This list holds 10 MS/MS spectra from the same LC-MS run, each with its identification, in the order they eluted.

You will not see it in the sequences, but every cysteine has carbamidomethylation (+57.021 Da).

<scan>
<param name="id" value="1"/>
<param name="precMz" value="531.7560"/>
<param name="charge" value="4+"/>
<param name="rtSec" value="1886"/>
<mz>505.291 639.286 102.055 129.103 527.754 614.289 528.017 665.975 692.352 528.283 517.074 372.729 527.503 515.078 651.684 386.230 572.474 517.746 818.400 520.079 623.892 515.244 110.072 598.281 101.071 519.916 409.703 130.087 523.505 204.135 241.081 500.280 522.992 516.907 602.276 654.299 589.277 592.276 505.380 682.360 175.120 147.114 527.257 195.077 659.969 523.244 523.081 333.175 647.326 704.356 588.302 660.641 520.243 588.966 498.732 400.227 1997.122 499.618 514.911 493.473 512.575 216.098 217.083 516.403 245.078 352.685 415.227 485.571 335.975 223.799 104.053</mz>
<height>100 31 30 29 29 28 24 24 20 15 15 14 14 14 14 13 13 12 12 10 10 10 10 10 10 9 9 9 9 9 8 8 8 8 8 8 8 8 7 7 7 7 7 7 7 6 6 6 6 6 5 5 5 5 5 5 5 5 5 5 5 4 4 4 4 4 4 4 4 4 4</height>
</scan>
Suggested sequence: KPFKNTMGGESEGGGGKEEGK, very high, 99%
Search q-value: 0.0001
Labelled peaks: imm(E) = 102.055, imm(M) = 104.053, y1-H2O = 129.103, y1-NH3 = 130.087, y1 = 147.114, y2 = 204.135, y3 = 333.175, y7^2 = 352.685, y9^2 = 409.703, b7-H2O^2 = 415.227, y11^2 = 517.746, p-H2O^4 = 527.257, p-NH3^4 = 527.503, p-NH3^4 isotope = 527.754, b11^2 = 589.277, y14^2 = 639.286, y6 = 647.326, b20^3 = 659.969, y20^3 = 665.975, y7 = 704.356, y9 = 818.400

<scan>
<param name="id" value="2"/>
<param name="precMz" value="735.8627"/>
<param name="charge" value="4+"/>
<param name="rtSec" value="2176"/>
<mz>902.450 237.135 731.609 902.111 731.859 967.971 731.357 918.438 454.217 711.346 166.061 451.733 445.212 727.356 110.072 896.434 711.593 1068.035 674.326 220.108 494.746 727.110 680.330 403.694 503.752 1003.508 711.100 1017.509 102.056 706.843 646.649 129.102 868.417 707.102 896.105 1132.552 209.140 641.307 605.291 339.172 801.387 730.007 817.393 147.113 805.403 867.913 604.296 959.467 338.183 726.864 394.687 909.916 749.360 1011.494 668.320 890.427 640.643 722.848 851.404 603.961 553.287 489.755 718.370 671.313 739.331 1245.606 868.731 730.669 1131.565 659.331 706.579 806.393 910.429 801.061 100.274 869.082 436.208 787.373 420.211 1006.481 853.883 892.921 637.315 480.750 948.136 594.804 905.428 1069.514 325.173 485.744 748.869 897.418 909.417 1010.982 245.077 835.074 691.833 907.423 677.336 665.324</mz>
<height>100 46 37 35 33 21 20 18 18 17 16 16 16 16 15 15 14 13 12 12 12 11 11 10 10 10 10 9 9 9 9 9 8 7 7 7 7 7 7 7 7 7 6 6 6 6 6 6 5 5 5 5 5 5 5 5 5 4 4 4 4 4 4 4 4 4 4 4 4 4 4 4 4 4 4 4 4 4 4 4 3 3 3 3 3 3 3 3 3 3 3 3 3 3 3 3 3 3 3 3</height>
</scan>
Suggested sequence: VHTTTHETVVTTHNHNQTPSINASGEK, very high, 99%
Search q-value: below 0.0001
Labelled peaks: imm(E) = 102.056, imm(H) = 110.072, y1-H2O = 129.102, y1 = 147.113, a2 = 209.140, b2 = 237.135, b3 = 338.183, b6^2 = 339.172, b7-H2O^2 = 394.687, b7^2 = 403.694, y4 = 420.211, b8-H2O^2 = 445.212, y9^2 = 451.733, b8^2 = 454.217, b9-H2O^2 = 494.746, b9^2 = 503.752, b10^2 = 553.287, b11-H2O^2 = 594.804, b16^3 = 603.961, b16^3 isotope = 604.296, y6 = 605.291, b17^3 = 646.649, b6-H2O = 659.331, b6 = 677.336, b18^3 = 680.330, y13^2 = 691.833, y7 = 718.370, p-H2O^4 = 731.357, p-NH3^4 = 731.609, p-NH3^4 isotope = 731.859, y14^2 = 748.869, y22^3 = 801.061, y8 = 805.403, b7 = 806.393, y15^2 = 817.393, y16^2 = 867.913, y24^3 = 868.417, b16-H2O^2 = 896.434, y25^3 = 902.111, y9 = 902.450, b16^2 = 905.428, b8 = 907.423, y17-H2O^2 = 909.417, y17-NH3^2 = 909.916, y17^2 = 918.438, y18-NH3^2 = 959.467, y18^2 = 967.971, y10 = 1003.508, b9 = 1006.481, b18-H2O^2 = 1010.982, b18-NH3^2 = 1011.494, y19^2 = 1017.509, y20^2 = 1068.035, y11 = 1131.565, y21^2 = 1132.552, y12 = 1245.606

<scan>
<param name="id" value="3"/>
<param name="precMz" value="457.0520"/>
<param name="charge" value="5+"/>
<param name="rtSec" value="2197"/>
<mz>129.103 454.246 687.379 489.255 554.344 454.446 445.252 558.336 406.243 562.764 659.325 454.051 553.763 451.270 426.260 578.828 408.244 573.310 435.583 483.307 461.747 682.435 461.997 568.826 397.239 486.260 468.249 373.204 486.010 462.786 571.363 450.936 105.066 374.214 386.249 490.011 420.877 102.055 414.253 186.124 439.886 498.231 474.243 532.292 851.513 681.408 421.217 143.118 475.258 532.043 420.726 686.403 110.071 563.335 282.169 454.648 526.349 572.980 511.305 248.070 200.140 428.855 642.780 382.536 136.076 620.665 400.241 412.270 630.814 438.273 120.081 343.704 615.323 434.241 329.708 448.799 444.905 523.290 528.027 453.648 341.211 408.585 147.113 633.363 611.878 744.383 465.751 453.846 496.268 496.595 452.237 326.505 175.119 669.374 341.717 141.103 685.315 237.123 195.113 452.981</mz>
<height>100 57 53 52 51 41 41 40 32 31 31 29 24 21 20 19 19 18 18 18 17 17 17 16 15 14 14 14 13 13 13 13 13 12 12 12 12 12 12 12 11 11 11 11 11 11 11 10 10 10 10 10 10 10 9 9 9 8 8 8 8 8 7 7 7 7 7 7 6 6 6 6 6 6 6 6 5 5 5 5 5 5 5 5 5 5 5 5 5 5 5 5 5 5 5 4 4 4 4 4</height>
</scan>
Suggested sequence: GVQRQDRHPADGIGISRPPPK, very high, 99%
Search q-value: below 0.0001
Labelled peaks: imm(H) = 110.071, a2 = 129.103, y1 = 147.113, b8^3 = 326.505, y6^2 = 341.211, b10^3 = 382.536, b7^2 = 420.726, b11^3 = 420.877, y8^2 = 426.260, y13^3 = 435.583, y4 = 438.273, b12^3 = 439.886, p-NH3^5 = 453.648, p-NH3^5 isotope = 453.846, b8^2 = 489.255, b14^3 = 496.595, y10^2 = 511.305, y11^2 = 568.826, b10^2 = 573.310, b17^3 = 615.323, b11^2 = 630.814, b12^2 = 659.325, y6 = 681.408, b14^2 = 744.383, y8 = 851.513

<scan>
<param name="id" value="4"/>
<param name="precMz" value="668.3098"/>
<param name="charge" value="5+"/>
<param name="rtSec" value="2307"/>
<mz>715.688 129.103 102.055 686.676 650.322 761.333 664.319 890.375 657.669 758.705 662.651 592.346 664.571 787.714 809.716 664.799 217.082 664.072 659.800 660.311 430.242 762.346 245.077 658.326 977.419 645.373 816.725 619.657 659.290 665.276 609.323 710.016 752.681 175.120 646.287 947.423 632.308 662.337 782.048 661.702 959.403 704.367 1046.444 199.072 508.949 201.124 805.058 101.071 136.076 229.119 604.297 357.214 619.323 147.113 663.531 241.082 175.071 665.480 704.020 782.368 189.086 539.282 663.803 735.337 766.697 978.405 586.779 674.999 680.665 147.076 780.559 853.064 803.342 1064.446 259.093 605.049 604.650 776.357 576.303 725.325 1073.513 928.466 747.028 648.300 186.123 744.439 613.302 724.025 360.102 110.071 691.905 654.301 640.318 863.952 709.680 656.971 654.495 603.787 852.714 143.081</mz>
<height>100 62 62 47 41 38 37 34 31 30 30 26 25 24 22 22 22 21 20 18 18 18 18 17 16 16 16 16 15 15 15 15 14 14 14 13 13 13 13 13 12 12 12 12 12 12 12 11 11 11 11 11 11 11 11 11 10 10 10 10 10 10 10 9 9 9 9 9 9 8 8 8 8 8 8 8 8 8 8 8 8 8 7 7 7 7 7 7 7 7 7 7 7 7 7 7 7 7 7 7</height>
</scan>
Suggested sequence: KVESSDDESSESSDEDNDAKPAVTAVSKPSAR, very high, 99%
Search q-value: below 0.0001
Labelled peaks: imm(E) = 102.055, y1 = 175.120, b3 = 357.214, DDE internal = 360.102, y4 = 430.242, y17^3 = 576.303, y12^2 = 592.346, y18^3 = 619.323, y18^3 isotope = 619.657, y6 = 645.373, y19^3 = 657.669, y20^3 = 686.676, y14^2 = 691.905, y21^3 = 715.688, y7 = 744.439, y22^3 = 758.705, b7 = 761.333, y23^3 = 787.714, y24^3 = 816.725, y17^2 = 863.952, b8 = 890.375, b9-H2O = 959.403, b9 = 977.419, b10-H2O = 1046.444, b10 = 1064.446

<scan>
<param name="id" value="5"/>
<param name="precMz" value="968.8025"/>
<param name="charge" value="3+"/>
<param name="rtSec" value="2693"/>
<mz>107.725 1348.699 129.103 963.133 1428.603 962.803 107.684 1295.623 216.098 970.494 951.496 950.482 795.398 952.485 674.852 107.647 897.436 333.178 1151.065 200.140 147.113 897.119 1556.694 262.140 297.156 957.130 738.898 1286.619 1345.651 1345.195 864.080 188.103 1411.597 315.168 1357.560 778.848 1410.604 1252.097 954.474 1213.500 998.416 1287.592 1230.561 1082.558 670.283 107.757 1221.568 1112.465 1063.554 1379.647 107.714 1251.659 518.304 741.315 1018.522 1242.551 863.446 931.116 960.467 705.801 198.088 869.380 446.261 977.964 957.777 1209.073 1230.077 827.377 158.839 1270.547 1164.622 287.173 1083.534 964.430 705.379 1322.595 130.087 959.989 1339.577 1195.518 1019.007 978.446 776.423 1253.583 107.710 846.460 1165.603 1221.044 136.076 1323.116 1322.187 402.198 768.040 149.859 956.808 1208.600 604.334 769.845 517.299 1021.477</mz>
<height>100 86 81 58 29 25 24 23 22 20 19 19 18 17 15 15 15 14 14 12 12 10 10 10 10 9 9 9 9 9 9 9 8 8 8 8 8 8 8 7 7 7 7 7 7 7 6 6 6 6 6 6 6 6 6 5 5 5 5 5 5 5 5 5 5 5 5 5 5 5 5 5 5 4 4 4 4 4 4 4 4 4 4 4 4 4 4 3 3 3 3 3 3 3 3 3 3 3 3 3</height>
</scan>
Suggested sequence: NTVSSDHQENTGSAKPSTISSATSAIADK, very high, 99%
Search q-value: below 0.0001
Labelled peaks: y1-H2O = 129.103, y1-NH3 = 130.087, y1 = 147.113, a2 = 188.103, b2-H2O = 198.088, AK internal = 200.140, b2 = 216.098, y2 = 262.140, a3 = 287.173, b3-H2O = 297.156, b3 = 315.168, y3 = 333.178, b4 = 402.198, y4 = 446.261, y5 = 517.299, y6 = 604.334, b13-H2O^2 = 670.283, y14^2 = 674.852, y7 = 705.379, b14-H2O^2 = 705.801, y15^2 = 738.898, b7 = 741.315, b15-H2O^2 = 769.845, y8 = 776.423, b15^2 = 778.848, b16^2 = 827.377, y18^2 = 846.460, y9 = 863.446, y26^3 = 864.080, b8 = 869.380, y10 = 950.482, p-H2O^3 = 962.803, p-NH3^3 = 963.133, b19^2 = 977.964, b9 = 998.416, y21^2 = 1018.522, b20^2 = 1021.477, y11 = 1063.554, y22^2 = 1082.558, b10 = 1112.465, y23^2 = 1151.065, y12 = 1164.622, b11-H2O = 1195.518, y24^2 = 1208.600, b11 = 1213.500, b25-H2O^2 = 1221.044, b25-NH3^2 = 1221.568, b25^2 = 1230.077, y13 = 1251.659, y25^2 = 1252.097, b12 = 1270.547, b26^2 = 1286.619, y26^2 = 1295.623, b13-H2O = 1339.577, y14 = 1348.699, b13 = 1357.560, b28^2 = 1379.647, b14-H2O = 1410.604, b14-NH3 = 1411.597, b14 = 1428.603, b15 = 1556.694

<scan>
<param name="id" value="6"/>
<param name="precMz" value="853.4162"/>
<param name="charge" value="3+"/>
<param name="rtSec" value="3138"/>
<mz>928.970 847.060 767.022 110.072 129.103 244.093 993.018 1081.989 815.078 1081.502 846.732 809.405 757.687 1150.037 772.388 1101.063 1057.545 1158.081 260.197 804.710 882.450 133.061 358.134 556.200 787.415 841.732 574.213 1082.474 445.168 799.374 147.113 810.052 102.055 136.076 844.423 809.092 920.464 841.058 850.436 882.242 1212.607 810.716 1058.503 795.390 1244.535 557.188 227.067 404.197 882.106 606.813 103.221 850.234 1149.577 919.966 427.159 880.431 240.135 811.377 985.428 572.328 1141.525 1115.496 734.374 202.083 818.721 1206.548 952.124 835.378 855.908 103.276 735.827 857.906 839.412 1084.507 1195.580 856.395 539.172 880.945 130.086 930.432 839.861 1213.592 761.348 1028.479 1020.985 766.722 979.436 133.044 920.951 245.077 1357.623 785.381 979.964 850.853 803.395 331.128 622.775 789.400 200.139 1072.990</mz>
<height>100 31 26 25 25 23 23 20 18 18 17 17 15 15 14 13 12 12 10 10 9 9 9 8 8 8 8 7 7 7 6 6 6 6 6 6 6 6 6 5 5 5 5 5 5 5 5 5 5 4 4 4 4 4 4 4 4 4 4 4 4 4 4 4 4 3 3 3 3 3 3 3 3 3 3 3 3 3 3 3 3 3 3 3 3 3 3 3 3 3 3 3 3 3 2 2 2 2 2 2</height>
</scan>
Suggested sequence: DQNSEKPGEVYVPRDENFGHLK, very high, 99%
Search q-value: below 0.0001
Labelled peaks: imm(E) = 102.055, imm(H) = 110.072, y1-H2O = 129.103, y1-NH3 = 130.086, imm(Y) = 136.076, y1 = 147.113, NS internal = 202.083, b2-NH3 = 227.067, b2 = 244.093, DE internal = 245.077, y2 = 260.197, NSE internal = 331.128, b3 = 358.134, b4-H2O = 427.159, b4 = 445.168, b5-H2O = 556.200, b5-NH3 = 557.188, b5 = 574.213, y10^2 = 606.813, y19^3 = 734.374, y20^3 = 772.388, y13^2 = 787.415, y21^3 = 815.078, y7 = 844.423, b8 = 856.395, b15^2 = 857.906, y15^2 = 880.431, y16-H2O^2 = 919.966, y16-NH3^2 = 920.464, y16^2 = 928.970, b17^2 = 979.436, b9 = 985.428, y17^2 = 993.018, y18^2 = 1057.545, b19-NH3^2 = 1072.990, b19^2 = 1081.502, b10 = 1084.507, y19^2 = 1101.063, b20-NH3^2 = 1141.525, y20-NH3^2 = 1149.577, b20^2 = 1150.037, y20^2 = 1158.081, y10-NH3 = 1195.580, b21^2 = 1206.548, y10 = 1212.607, y21-NH3^2 = 1213.592

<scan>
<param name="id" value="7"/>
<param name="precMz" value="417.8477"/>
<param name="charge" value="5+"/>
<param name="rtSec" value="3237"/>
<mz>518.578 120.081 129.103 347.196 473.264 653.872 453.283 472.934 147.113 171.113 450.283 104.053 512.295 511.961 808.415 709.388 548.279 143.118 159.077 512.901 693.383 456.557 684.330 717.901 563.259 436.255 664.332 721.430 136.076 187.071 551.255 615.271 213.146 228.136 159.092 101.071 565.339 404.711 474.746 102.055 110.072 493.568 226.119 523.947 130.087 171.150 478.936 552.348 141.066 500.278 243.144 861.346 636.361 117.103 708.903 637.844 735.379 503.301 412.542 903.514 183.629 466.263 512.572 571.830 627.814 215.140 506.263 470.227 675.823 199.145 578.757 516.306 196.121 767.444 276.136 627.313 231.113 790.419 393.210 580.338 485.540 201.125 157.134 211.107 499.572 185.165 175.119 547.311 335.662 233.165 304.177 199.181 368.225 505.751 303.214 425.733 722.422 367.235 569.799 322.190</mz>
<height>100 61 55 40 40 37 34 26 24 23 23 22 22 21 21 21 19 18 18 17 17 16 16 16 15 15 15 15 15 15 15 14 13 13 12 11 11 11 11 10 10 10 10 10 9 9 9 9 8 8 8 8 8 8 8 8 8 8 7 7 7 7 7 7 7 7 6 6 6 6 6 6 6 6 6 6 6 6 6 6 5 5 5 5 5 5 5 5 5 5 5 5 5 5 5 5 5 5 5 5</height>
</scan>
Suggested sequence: NKPLVVQFQKLDKESLAK, very high, 99%
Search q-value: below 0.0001
Labelled peaks: imm(Q) = 101.071, imm(E) = 102.055, imm(F) = 120.081, y1-H2O = 129.103, y1-NH3 = 130.087, y1 = 147.113, y2-NH3 = 201.125, b2-NH3 = 226.119, b2 = 243.144, b3-H2O = 322.190, y11^3 = 436.255, b4 = 453.283, y12^3 = 478.936, y13^3 = 511.961, y13^3 isotope = 512.295, y9^2 = 516.306, y5 = 547.311, b5 = 552.348, y10-NH3^2 = 571.830, y10^2 = 580.338, y11^2 = 653.872, y12-H2O^2 = 708.903, y12-NH3^2 = 709.388, y12^2 = 717.901, y13^2 = 767.444, y7 = 790.419, y8 = 903.514

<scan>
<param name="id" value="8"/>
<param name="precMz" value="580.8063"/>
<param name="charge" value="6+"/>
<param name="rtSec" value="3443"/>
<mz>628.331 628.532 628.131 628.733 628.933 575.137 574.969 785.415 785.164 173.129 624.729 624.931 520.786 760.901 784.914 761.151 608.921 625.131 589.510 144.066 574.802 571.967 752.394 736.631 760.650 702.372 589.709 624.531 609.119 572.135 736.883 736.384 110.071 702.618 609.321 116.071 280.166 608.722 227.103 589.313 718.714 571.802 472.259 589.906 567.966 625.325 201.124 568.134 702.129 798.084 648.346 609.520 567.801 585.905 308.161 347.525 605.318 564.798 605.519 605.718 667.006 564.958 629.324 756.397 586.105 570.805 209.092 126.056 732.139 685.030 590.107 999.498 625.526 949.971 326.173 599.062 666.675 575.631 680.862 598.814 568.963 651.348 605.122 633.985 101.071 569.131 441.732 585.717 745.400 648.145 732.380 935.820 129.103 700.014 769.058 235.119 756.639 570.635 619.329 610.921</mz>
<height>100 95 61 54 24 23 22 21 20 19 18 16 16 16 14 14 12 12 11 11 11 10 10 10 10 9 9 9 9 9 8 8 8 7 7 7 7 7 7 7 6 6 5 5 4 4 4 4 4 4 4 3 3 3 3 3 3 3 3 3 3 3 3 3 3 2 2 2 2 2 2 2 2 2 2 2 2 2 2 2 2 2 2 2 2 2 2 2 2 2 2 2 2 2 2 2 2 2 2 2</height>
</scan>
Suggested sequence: [Acetyl]-TTVPPHSVQVHTTTHRYEAGVVPPARFEAPR, high, 90%
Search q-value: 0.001
Labelled peaks: imm(Q) = 101.071, imm(H) = 110.071, a1 = 116.071, b1 = 144.066, b2-H2O = 227.103, b3-H2O = 326.173, y9^3 = 347.525, y4 = 472.259, y9^2 = 520.786, y5 = 619.329, y17^3 = 651.348, y18^3 = 685.030, y19^3 = 718.714, y20^3 = 752.394, y21^3 = 798.084, y25^3 = 935.820

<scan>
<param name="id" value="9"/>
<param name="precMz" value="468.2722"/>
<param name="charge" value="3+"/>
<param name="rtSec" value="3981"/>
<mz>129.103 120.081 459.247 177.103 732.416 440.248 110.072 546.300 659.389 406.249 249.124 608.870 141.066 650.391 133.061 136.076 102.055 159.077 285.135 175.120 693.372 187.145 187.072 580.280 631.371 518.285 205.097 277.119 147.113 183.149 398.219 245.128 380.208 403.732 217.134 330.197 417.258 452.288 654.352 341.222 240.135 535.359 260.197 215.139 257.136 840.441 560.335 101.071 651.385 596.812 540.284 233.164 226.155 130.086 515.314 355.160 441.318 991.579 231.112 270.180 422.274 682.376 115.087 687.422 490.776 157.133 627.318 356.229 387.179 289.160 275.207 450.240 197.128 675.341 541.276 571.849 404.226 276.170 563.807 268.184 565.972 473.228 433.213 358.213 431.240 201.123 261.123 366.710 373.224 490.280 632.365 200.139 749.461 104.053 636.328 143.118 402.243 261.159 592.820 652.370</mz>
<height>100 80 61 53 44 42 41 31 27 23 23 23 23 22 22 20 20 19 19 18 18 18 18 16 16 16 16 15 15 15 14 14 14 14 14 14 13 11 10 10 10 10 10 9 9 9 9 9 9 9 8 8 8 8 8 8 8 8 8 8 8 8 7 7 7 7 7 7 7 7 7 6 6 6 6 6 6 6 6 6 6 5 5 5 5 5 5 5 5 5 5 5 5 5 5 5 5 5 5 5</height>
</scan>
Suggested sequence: ADPKEIVDLFKK, very high, 99%
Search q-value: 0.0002
Labelled peaks: imm(E) = 102.055, imm(F) = 120.081, y1-H2O = 129.103, y1-NH3 = 130.086, y1 = 147.113, a2 = 159.077, b2 = 187.072, y4^2 = 268.184, y2 = 275.207, y10^3 = 406.249, y3 = 422.274, y4 = 535.359, y9^2 = 560.335, y10^2 = 608.870, y5-H2O = 632.365, b6-H2O = 636.328, y5 = 650.391, b6 = 654.352, PKEIVD internal = 682.376, y6-NH3 = 732.416, y6 = 749.461, y8 = 991.579

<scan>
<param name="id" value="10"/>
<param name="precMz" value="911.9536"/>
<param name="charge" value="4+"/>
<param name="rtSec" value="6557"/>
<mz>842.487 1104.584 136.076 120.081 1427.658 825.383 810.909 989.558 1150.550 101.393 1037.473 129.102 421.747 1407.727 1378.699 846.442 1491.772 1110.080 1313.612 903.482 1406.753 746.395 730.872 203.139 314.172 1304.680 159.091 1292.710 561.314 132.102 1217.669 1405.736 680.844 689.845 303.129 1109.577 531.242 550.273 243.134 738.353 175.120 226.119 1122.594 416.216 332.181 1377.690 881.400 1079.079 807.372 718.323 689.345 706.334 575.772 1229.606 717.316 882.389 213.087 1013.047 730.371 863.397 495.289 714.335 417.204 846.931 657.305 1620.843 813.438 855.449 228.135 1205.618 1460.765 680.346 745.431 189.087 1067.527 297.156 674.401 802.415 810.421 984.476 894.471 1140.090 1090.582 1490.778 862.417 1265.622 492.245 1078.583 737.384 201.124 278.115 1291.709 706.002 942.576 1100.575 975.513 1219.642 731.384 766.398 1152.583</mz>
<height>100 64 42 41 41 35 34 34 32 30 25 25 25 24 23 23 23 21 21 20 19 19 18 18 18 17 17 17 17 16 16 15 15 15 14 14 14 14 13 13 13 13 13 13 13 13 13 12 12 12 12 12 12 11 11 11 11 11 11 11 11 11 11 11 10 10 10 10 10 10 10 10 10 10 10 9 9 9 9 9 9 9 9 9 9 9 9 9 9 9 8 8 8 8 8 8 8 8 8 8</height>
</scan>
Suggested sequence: HNIGQTSSPDIYNPQAGSVTTATSLDFPALSWLR, very high, 99%
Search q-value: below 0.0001
Labelled peaks: imm(F) = 120.081, imm(Y) = 136.076, imm(W) = 159.091, y1 = 175.120, TS internal = 189.087, VT internal = 201.124, PD internal = 213.087, PQ internal = 226.119, NI internal = 228.135, YN internal = 278.115, PQA internal = 297.156, y7^2 = 421.747, y8^2 = 495.289, b5 = 550.273, y4 = 561.314, b11^2 = 575.772, b12^2 = 657.305, y5 = 674.401, b13^2 = 714.335, b7 = 738.353, y6 = 745.431, b8-H2O = 807.372, b8 = 825.383, y7 = 842.487, b16^2 = 862.417, y8 = 989.558, b10 = 1037.473, y21-H2O^2 = 1100.575, y9 = 1104.584, y21^2 = 1109.577, y21^2 isotope = 1110.080, b11 = 1150.550, y10 = 1217.669, b12 = 1313.612, y12 = 1405.736, b13 = 1427.658

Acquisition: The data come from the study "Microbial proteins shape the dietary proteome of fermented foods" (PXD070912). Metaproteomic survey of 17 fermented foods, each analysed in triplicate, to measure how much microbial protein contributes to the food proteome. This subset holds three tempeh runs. Bead-beating lysis in 5% SDS, S-Trap digestion with trypsin, 1 µg peptides on 75 cm PepMap C18 nanoLC, 140 min gradient, Orbitrap Exploris 480 DDA top-15. Experimental condition: material: tempeh; extract: SDS lysate, S-Trap tryptic peptides. The proteins had been digested by trypsin. Mass spectrometer Orbitrap Exploris 480, fragmentation HCD.